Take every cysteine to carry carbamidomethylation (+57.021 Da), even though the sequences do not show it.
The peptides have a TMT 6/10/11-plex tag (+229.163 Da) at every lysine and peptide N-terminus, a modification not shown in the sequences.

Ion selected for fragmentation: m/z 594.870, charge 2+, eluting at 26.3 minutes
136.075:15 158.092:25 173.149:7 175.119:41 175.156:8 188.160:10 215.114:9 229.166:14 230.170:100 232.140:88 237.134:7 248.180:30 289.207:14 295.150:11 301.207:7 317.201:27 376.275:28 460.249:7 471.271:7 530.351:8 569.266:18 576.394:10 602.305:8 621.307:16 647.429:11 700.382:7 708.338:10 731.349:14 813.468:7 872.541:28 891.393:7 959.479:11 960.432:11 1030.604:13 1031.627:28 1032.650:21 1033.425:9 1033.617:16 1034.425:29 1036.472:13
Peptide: SPQASIK
Confidence: 0.98
Alternatives: nothing close
Elemental formula: C47[13C]8H95N11[15N]2O15 | Organism: Homo sapiens
Fragment assignments:
230.170 → tag ion
289.207 → a1
317.201 → b1
376.275 → y1
576.394 → y3
647.429 → y4
700.382 → b5
813.468 → b6
872.541 → y6

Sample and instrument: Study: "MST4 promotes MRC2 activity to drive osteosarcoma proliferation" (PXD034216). This sample is of Homo sapiens origin. Recorded for this sample: strain: SaOS-2; material: osteosarcoma cells; tmt mix: MST4 overexpression and empty vector control, three replicates each. Digestion was done with trypsin. Mass spectrometer: Orbitrap Fusion. Fragmentation method: HCD.